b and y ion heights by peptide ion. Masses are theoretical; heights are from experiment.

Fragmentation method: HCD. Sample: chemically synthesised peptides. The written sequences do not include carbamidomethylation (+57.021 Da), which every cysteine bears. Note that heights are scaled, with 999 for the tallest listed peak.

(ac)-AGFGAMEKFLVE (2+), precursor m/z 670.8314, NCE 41
1. 148.060   549 y(1)
2. 171.076   100 b(2)
3. 247.129   340 y(2)
4. 318.145   490 b(3)
5. 375.166   999 b(4)
6. 446.203   829 b(5)
7. 577.244   150 b(6)
8. 635.376   50 y(5)
9. 706.286   50 b(7)
10. 764.419   20 y(6)
11. 834.381   10 b(8)
12. 981.450   310 b(9)
13. 1094.534   40 b(10)

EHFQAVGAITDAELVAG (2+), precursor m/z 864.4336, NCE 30
1. 147.076   90 y(2)
2. 246.145   170 y(3)
3. 267.109   90 b(2)
4. 420.704   160 b(8)^2
5. 477.246   310 b(9)^2
6. 527.769   160 b(10)^2
7. 542.236   160 b(4)
8. 585.283   999 b(11)^2
9. 613.273   260 b(5)
10. 620.801   989 b(12)^2
11. 685.323   969 b(13)^2
12. 712.341   689 b(6)
13. 741.865   210 b(14)^2
14. 769.363   210 b(7)
15. 840.400   799 b(8)
16. 953.484   879 b(9)
17. 1054.532   290 b(10)
18. 1169.559   270 b(11)
19. 1240.596   180 b(12)
20. 1369.638   919 b(13)
21. 1482.722   340 b(14)

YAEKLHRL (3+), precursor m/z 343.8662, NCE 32
1. 213.135   50 y(3)^2
2. 235.108   20 b(2)
3. 269.677   30 y(4)^2
4. 288.203   190 y(2)
5. 333.724   160 y(5)^2
6. 398.245   40 y(6)^2
7. 425.262   999 y(3)
8. 433.764   90 y(7)^2
9. 538.346   869 y(4)
10. 666.441   330 y(5)
11. 795.484   40 y(6)